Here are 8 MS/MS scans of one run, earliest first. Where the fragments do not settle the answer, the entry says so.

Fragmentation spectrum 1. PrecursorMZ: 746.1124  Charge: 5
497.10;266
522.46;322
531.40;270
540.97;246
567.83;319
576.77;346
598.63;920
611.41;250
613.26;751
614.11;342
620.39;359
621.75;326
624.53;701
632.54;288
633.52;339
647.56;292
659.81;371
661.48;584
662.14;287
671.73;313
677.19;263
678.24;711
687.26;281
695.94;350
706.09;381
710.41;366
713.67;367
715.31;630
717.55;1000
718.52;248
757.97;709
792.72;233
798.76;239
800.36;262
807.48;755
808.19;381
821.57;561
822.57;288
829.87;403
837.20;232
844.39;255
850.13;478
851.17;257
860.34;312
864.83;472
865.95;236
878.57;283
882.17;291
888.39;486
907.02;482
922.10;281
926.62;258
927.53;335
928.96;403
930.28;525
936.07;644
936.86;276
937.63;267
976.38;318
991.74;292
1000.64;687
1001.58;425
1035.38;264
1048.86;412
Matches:
  NC[+57.0215]ETHKDDQLIC[+57.0215]VNEN[+0.9840]GGC[+57.0215]EQYC[+57.0215]SDHTGTKR: 30%
  N[+0.9840]C[+57.0215]ETHKDDQLIC[+57.0215]VNENGGC[+57.0215]EQYC[+57.0215]SDHTGTKR: 10%
  NC[+57.0215]ETHKDDQLIC[+57.0215]VNENGGC[+57.0215]EQ[+0.9840]YC[+57.0215]SDHTGTKR: 5%
Localization is not certain.
Precursor neutral mass: 3725.526 Da
Ions assigned for the leading candidate:
497.10;266 <?>
522.46;322 <?>
531.40;270 <y9++>
540.97;246 <?>
567.83;319 <?>
576.77;346 <?>
598.63;920 <?>
611.41;250 <?>
613.26;751 <?>
614.11;342 <?>
620.39;359 <?>
621.75;326 <?>
624.53;701 <?>
632.54;288 <?>
633.52;339 <?>
647.56;292 <?>
659.81;371 <?>
661.48;584 <?>
662.14;287 <?>
671.73;313 <?>
677.19;263 <b17+++ or y11++>
678.24;711 <?>
687.26;281 <?>
695.94;350 <?>
706.09;381 <?>
710.41;366 <?>
713.67;367 <?>
715.31;630 <?>
717.55;1000 <?>
718.52;248 <?>
757.97;709 <b12++>
792.72;233 <?>
798.76;239 <?>
800.36;262 <?>
807.48;755 <b13++>
808.19;381 <?>
821.57;561 <?>
822.57;288 <?>
829.87;403 <?>
837.20;232 <?>
844.39;255 <?>
850.13;478 <?>
851.17;257 <?>
860.34;312 <?>
864.83;472 <?>
865.95;236 <?>
878.57;283 <y15++>
882.17;291 <?>
888.39;486 <?>
907.02;482 <?>
922.10;281 <?>
926.62;258 <?>
927.53;335 <?>
928.96;403 <b15++>
930.28;525 <?>
936.07;644 <y16++>
936.86;276 <?>
937.63;267 <?>
976.38;318 <?>
991.74;292 <?>
1000.64;687 <y17++>
1001.58;425 <?>
1035.38;264 <?>
1048.86;412 <?>

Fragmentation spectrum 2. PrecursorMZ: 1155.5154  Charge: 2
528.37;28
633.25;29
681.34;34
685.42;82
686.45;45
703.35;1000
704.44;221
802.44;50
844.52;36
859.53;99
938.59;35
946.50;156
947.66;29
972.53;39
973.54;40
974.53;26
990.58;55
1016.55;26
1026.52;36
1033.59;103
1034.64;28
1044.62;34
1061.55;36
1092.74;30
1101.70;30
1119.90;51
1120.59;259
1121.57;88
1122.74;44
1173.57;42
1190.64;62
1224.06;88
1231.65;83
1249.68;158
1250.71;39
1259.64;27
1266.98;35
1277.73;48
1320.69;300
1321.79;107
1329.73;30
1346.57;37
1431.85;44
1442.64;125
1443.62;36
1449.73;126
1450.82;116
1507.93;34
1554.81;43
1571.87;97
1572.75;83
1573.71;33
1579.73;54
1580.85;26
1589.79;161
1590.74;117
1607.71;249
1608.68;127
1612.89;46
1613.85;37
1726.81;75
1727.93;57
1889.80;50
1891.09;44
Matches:
  [+27.9949]-KYTYNYEAESSSGVPGTADSR: 85%
Precursor error: +3.4 ppm
Protein match: Apolipoprotein B-100 (APOB, P04114)
Species: Homo sapiens
Precursor neutral mass: 2309.016 Da
Ions assigned:
528.37;28 <?>
633.25;29 <?>
681.34;34 <b5-NH3>
685.42;82 <y7-H2O>
686.45;45 <?>
703.35;1000 <y7>
704.44;221 <y7 iso1>
802.44;50 <y8>
844.52;36 <b6-NH3>
859.53;99 <y9>
938.59;35 <?>
946.50;156 <y10>
947.66;29 <y10 iso1>
972.53;39 <b7-H2O>
973.54;40 <b7-NH3>
974.53;26 <b7-NH3 iso1>
990.58;55 <b7>
1016.55;26 <y11-NH3>
1026.52;36 <?>
1033.59;103 <y11>
1034.64;28 <y11 iso1>
1044.62;34 <b8-NH3>
1061.55;36 <b8>
1092.74;30 <?>
1101.70;30 <?>
1119.90;51 <?>
1120.59;259 <y12>
1121.57;88 <y12 iso1>
1122.74;44 <?>
1173.57;42 <b9-NH3>
1190.64;62 <b9>
1224.06;88 <?>
1231.65;83 <y13-H2O>
1249.68;158 <y13>
1250.71;39 <y13 iso1>
1259.64;27 <b10-H2O>
1266.98;35 <?>
1277.73;48 <b10>
1320.69;300 <y14>
1321.79;107 <y14 iso1>
1329.73;30 <?>
1346.57;37 <b11-H2O>
1431.85;44 <y15-H2O>
1442.64;125 <?>
1443.62;36 <?>
1449.73;126 <y15>
1450.82;116 <y15 iso1>
1507.93;34 <?>
1554.81;43 <?>
1571.87;97 <?>
1572.75;83 <?>
1573.71;33 <?>
1579.73;54 <a14>
1580.85;26 <?>
1589.79;161 <b14-H2O>
1590.74;117 <?>
1607.71;249 <b14>
1608.68;127 <b14 iso1>
1612.89;46 <y16>
1613.85;37 <y16 iso1>
1726.81;75 <y17>
1727.93;57 <y17 iso1>
1889.80;50 <y18>
1891.09;44 <?>

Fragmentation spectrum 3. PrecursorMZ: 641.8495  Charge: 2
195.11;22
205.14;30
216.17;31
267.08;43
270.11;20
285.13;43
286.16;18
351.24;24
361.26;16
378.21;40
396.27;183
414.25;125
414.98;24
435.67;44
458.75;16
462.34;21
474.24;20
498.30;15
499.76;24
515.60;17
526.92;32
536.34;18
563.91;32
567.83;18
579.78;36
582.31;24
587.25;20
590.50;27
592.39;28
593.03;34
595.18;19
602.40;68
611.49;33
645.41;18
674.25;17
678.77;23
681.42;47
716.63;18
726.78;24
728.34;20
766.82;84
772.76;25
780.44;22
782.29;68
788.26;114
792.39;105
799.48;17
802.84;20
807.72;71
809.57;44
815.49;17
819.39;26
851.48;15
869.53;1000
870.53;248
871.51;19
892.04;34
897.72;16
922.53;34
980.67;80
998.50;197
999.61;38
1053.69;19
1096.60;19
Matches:
  [+27.9949]-AGKEPGLQIWR: 85%
Precursor error: +1.2 ppm
Precursor neutral mass: 1281.684 Da
Ions assigned:
195.11;22 <?>
205.14;30 <?>
216.17;31 <?>
267.08;43 <?>
270.11;20 <?>
285.13;43 <b3>
286.16;18 <?>
351.24;24 <?>
361.26;16 <y2>
378.21;40 <?>
396.27;183 <b4-H2O>
414.25;125 <b4>
414.98;24 <?>
435.67;44 <?>
458.75;16 <?>
462.34;21 <?>
474.24;20 <y3>
498.30;15 <?>
499.76;24 <?>
515.60;17 <?>
526.92;32 <?>
536.34;18 <?>
563.91;32 <y9++>
567.83;18 <?>
579.78;36 <?>
582.31;24 <?>
587.25;20 <?>
590.50;27 <?>
592.39;28 <y10++>
593.03;34 <?>
595.18;19 <?>
602.40;68 <y4>
611.49;33 <?>
645.41;18 <?>
674.25;17 <?>
678.77;23 <?>
681.42;47 <b7>
716.63;18 <?>
726.78;24 <?>
728.34;20 <?>
766.82;84 <?>
772.76;25 <?>
780.44;22 <?>
782.29;68 <?>
788.26;114 <?>
792.39;105 <b8-NH3>
799.48;17 <?>
802.84;20 <?>
807.72;71 <?>
809.57;44 <b8>
815.49;17 <?>
819.39;26 <?>
851.48;15 <?>
869.53;1000 <y7>
870.53;248 <y7 iso1>
871.51;19 <?>
892.04;34 <?>
897.72;16 <?>
922.53;34 <b9>
980.67;80 <y8-H2O>
998.50;197 <y8>
999.61;38 <y8 iso1>
1053.69;19 <?>
1096.60;19 <?>

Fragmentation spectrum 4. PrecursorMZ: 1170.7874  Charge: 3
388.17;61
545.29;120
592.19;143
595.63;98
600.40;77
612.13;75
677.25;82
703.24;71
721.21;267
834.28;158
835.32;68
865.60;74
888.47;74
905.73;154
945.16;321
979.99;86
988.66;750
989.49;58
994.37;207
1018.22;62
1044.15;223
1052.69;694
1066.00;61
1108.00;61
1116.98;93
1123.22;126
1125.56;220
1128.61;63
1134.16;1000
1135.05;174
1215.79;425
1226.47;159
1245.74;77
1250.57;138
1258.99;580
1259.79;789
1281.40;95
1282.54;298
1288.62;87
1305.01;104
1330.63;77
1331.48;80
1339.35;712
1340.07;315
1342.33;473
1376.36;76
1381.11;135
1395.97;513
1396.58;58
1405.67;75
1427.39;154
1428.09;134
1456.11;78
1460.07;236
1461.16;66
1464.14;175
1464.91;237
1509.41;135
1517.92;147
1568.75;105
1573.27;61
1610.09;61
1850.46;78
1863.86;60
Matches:
  [+27.9949]-C[+57.0215]QC[+57.0215]DELC[+57.0215]SYYQSC[+57.0215]C[+57.0215]TDYTAEC[+57.0215]KPQVTR: 85%
Precursor error: +0.2 ppm
Protein match: Vitronectin (VTN, P04004)
Species: Homo sapiens
Precursor neutral mass: 3509.340 Da
Ions assigned:
388.17;61 <?>
545.29;120 <?>
592.19;143 <b4>
595.63;98 <y10++>
600.40;77 <y5>
612.13;75 <?>
677.25;82 <y11++>
703.24;71 <b5-H2O>
721.21;267 <b5>
834.28;158 <b6>
835.32;68 <b6 iso1>
865.60;74 <?>
888.47;74 <y7>
905.73;154 <?>
945.16;321 <y15++>
979.99;86 <?>
988.66;750 <y16++>
989.49;58 <?>
994.37;207 <b7>
1018.22;62 <?>
1044.15;223 <?>
1052.69;694 <y17++>
1066.00;61 <?>
1108.00;61 <?>
1116.98;93 <?>
1123.22;126 <?>
1125.56;220 <?>
1128.61;63 <?>
1134.16;1000 <y18++>
1135.05;174 <?>
1215.79;425 <y19++>
1226.47;159 <b9-H2O>
1245.74;77 <?>
1250.57;138 <?>
1258.99;580 <y20++>
1259.79;789 <?>
1281.40;95 <?>
1282.54;298 <?>
1288.62;87 <?>
1305.01;104 <?>
1330.63;77 <?>
1331.48;80 <?>
1339.35;712 <y21++>
1340.07;315 <?>
1342.33;473 <?>
1376.36;76 <?>
1381.11;135 <?>
1395.97;513 <y22++>
1396.58;58 <?>
1405.67;75 <?>
1427.39;154 <?>
1428.09;134 <?>
1456.11;78 <b22++>
1460.07;236 <y23++>
1461.16;66 <?>
1464.14;175 <?>
1464.91;237 <?>
1509.41;135 <?>
1517.92;147 <y24++>
1568.75;105 <y13 or b24++>
1573.27;61 <?>
1610.09;61 <?>
1850.46;78 <?>
1863.86;60 <?>

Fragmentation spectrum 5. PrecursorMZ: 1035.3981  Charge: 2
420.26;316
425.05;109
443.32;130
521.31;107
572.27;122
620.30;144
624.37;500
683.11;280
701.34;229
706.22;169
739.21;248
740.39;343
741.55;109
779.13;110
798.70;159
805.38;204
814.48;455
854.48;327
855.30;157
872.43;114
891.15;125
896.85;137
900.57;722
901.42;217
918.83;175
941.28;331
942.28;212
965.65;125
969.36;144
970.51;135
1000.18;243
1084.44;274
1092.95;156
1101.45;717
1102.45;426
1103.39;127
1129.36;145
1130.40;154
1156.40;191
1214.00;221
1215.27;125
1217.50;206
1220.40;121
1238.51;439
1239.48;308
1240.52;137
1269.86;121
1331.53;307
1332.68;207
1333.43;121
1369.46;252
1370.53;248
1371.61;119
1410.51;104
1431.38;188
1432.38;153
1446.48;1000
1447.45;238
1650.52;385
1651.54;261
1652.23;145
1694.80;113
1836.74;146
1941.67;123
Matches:
  [+27.9949]-IEGDEEMHC[+57.0215]SDDGFWSK: 90%
Precursor error: +1.8 ppm
Protein match: Complement factor H (CFH, P08603)
Species: Homo sapiens
Precursor neutral mass: 2068.782 Da
Ions assigned:
420.26;316 <y3>
425.05;109 <b4-H2O>
443.32;130 <b4>
521.31;107 <?>
572.27;122 <b5>
620.30;144 <?>
624.37;500 <y5>
683.11;280 <b6-H2O>
701.34;229 <b6>
706.22;169 <?>
739.21;248 <y6>
740.39;343 <?>
741.55;109 <?>
779.13;110 <?>
798.70;159 <?>
805.38;204 <?>
814.48;455 <y13++>
854.48;327 <y7>
855.30;157 <y7 iso1>
872.43;114 <?>
891.15;125 <?>
896.85;137 <?>
900.57;722 <y15++>
901.42;217 <?>
918.83;175 <b15++>
941.28;331 <y8>
942.28;212 <y8 iso1>
965.65;125 <?>
969.36;144 <b8>
970.51;135 <?>
1000.18;243 <?>
1084.44;274 <y9-NH3>
1092.95;156 <?>
1101.45;717 <y9>
1102.45;426 <y9 iso1>
1103.39;127 <?>
1129.36;145 <b9>
1130.40;154 <?>
1156.40;191 <?>
1214.00;221 <?>
1215.27;125 <?>
1217.50;206 <?>
1220.40;121 <y10-H2O>
1238.51;439 <y10>
1239.48;308 <y10 iso1>
1240.52;137 <?>
1269.86;121 <?>
1331.53;307 <b11>
1332.68;207 <b11 iso1>
1333.43;121 <?>
1369.46;252 <y11>
1370.53;248 <y11 iso1>
1371.61;119 <?>
1410.51;104 <?>
1431.38;188 <?>
1432.38;153 <?>
1446.48;1000 <b12>
1447.45;238 <b12 iso1>
1650.52;385 <b14>
1651.54;261 <b14 iso1>
1652.23;145 <?>
1694.80;113 <?>
1836.74;146 <b15>
1941.67;123 <?>

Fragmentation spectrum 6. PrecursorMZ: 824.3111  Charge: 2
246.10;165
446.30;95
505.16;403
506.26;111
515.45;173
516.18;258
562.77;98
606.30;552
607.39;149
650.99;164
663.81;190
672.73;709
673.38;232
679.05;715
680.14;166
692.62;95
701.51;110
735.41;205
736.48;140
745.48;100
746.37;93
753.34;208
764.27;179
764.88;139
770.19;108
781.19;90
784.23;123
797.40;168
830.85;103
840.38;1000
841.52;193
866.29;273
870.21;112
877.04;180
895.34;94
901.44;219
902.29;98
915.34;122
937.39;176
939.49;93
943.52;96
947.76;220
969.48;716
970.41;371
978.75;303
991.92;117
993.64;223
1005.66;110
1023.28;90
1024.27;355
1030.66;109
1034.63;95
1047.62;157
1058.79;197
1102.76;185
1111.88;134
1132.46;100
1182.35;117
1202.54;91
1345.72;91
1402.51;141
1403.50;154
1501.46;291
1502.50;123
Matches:
  C[+39.9949]C[+57.0215]PDYESFC[+57.0215]AEVK: 70%
Precursor neutral mass: 1646.608 Da
Ions assigned:
246.10;165 <y2>
446.30;95 <y4>
505.16;403 <?>
506.26;111 <?>
515.45;173 <?>
516.18;258 <b4>
562.77;98 <?>
606.30;552 <y5>
607.39;149 <y5 iso1>
650.99;164 <?>
663.81;190 <?>
672.73;709 <y11++>
673.38;232 <?>
679.05;715 <b5>
680.14;166 <b5 iso1>
692.62;95 <?>
701.51;110 <?>
735.41;205 <?>
736.48;140 <?>
745.48;100 <?>
746.37;93 <?>
753.34;208 <y6>
764.27;179 <?>
764.88;139 <?>
770.19;108 <?>
781.19;90 <?>
784.23;123 <?>
797.40;168 <?>
830.85;103 <?>
840.38;1000 <y7>
841.52;193 <y7 iso1>
866.29;273 <?>
870.21;112 <?>
877.04;180 <?>
895.34;94 <b7>
901.44;219 <?>
902.29;98 <?>
915.34;122 <?>
937.39;176 <?>
939.49;93 <?>
943.52;96 <?>
947.76;220 <?>
969.48;716 <y8>
970.41;371 <y8 iso1>
978.75;303 <?>
991.92;117 <?>
993.64;223 <?>
1005.66;110 <?>
1023.28;90 <?>
1024.27;355 <b8-H2O>
1030.66;109 <?>
1034.63;95 <?>
1047.62;157 <?>
1058.79;197 <?>
1102.76;185 <?>
1111.88;134 <?>
1132.46;100 <y9>
1182.35;117 <?>
1202.54;91 <?>
1345.72;91 <?>
1402.51;141 <b11>
1403.50;154 <b11 iso1>
1501.46;291 <b12>
1502.50;123 <b12 iso1>

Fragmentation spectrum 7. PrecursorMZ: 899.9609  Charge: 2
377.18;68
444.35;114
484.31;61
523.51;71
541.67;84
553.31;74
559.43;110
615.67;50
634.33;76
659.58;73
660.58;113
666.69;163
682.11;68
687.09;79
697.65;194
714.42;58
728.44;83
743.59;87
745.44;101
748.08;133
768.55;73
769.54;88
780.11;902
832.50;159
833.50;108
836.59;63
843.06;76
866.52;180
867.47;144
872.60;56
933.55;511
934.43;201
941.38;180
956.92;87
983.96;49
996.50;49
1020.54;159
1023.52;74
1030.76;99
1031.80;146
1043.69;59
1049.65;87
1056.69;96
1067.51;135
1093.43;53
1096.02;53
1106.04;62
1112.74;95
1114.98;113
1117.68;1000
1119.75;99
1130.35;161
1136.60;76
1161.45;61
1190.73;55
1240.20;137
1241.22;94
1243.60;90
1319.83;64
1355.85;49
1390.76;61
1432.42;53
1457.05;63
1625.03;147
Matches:
  [+27.9949]-VIPAC[+57.0215]LPSPNYVVADR: 90%
Precursor error: -0.6 ppm
Protein match: Plasminogen (PLG, P00747)
Species: Homo sapiens
Precursor neutral mass: 1797.907 Da
Ions assigned:
377.18;68 <?>
444.35;114 <?>
484.31;61 <?>
523.51;71 <?>
541.67;84 <?>
553.31;74 <?>
559.43;110 <y5>
615.67;50 <?>
634.33;76 <?>
659.58;73 <?>
660.58;113 <?>
666.69;163 <?>
682.11;68 <?>
687.09;79 <y12-H2O++>
697.65;194 <?>
714.42;58 <?>
728.44;83 <?>
743.59;87 <?>
745.44;101 <?>
748.08;133 <?>
768.55;73 <?>
769.54;88 <?>
780.11;902 <y14++>
832.50;159 <?>
833.50;108 <?>
836.59;63 <?>
843.06;76 <?>
866.52;180 <b8>
867.47;144 <?>
872.60;56 <?>
933.55;511 <y8>
934.43;201 <y8 iso1>
941.38;180 <?>
956.92;87 <?>
983.96;49 <?>
996.50;49 <?>
1020.54;159 <y9>
1023.52;74 <?>
1030.76;99 <?>
1031.80;146 <?>
1043.69;59 <?>
1049.65;87 <a10>
1056.69;96 <?>
1067.51;135 <?>
1093.43;53 <?>
1096.02;53 <?>
1106.04;62 <?>
1112.74;95 <?>
1114.98;113 <?>
1117.68;1000 <y10>
1119.75;99 <?>
1130.35;161 <?>
1136.60;76 <?>
1161.45;61 <?>
1190.73;55 <?>
1240.20;137 <?>
1241.22;94 <?>
1243.60;90 <?>
1319.83;64 <?>
1355.85;49 <?>
1390.76;61 <y12>
1432.42;53 <?>
1457.05;63 <?>
1625.03;147 <?>

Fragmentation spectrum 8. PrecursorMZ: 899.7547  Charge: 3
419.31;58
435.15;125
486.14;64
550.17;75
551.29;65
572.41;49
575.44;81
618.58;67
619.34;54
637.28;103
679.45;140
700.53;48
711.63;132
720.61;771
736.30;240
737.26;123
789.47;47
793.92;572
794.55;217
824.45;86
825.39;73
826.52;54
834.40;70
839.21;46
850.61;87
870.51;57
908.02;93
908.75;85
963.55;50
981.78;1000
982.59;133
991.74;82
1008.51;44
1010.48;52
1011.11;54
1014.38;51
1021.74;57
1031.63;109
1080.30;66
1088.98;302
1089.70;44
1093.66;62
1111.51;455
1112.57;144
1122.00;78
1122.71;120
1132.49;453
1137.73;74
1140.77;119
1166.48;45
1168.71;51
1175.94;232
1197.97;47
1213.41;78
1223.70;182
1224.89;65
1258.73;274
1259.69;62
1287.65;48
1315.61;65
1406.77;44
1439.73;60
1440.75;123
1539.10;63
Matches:
  [+27.9949]-GVYSSDVFDIFPGTYQTLEMFPR: 85%
Precursor error: -1.7 ppm
Protein match: Ceruloplasmin (CP, P00450)
Species: Homo sapiens
Precursor neutral mass: 2696.242 Da
Ions assigned:
419.31;58 <y3>
435.15;125 <b4>
486.14;64 <?>
550.17;75 <y4>
551.29;65 <?>
572.41;49 <?>
575.44;81 <?>
618.58;67 <?>
619.34;54 <?>
637.28;103 <b6>
679.45;140 <y5>
700.53;48 <?>
711.63;132 <?>
720.61;771 <y12++>
736.30;240 <b7>
737.26;123 <b7 iso1>
789.47;47 <?>
793.92;572 <y13++>
794.55;217 <?>
824.45;86 <?>
825.39;73 <?>
826.52;54 <?>
834.40;70 <?>
839.21;46 <?>
850.61;87 <y14++>
870.51;57 <?>
908.02;93 <y15++>
908.75;85 <?>
963.55;50 <?>
981.78;1000 <y16++>
982.59;133 <?>
991.74;82 <?>
1008.51;44 <?>
1010.48;52 <?>
1011.11;54 <?>
1014.38;51 <?>
1021.74;57 <?>
1031.63;109 <?>
1080.30;66 <?>
1088.98;302 <y18++>
1089.70;44 <?>
1093.66;62 <?>
1111.51;455 <b10>
1112.57;144 <b10 iso1>
1122.00;78 <?>
1122.71;120 <?>
1132.49;453 <y19++>
1137.73;74 <?>
1140.77;119 <?>
1166.48;45 <?>
1168.71;51 <?>
1175.94;232 <y20++>
1197.97;47 <?>
1213.41;78 <?>
1223.70;182 <?>
1224.89;65 <?>
1258.73;274 <?>
1259.69;62 <?>
1287.65;48 <?>
1315.61;65 <?>
1406.77;44 <?>
1439.73;60 <y12>
1440.75;123 <?>
1539.10;63 <?>

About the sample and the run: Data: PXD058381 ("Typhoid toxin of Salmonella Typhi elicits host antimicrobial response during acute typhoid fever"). The sample was sourced from Homo sapiens. Experimental condition: material: blood plasma, immunodepleted of 14 abundant proteins. Digestion: trypsin. Precursors were fragmented using CID; instrument: LTQ Orbitrap Elite. Low-resolution MS/MS; allow 0.5 m/z on fragment masses.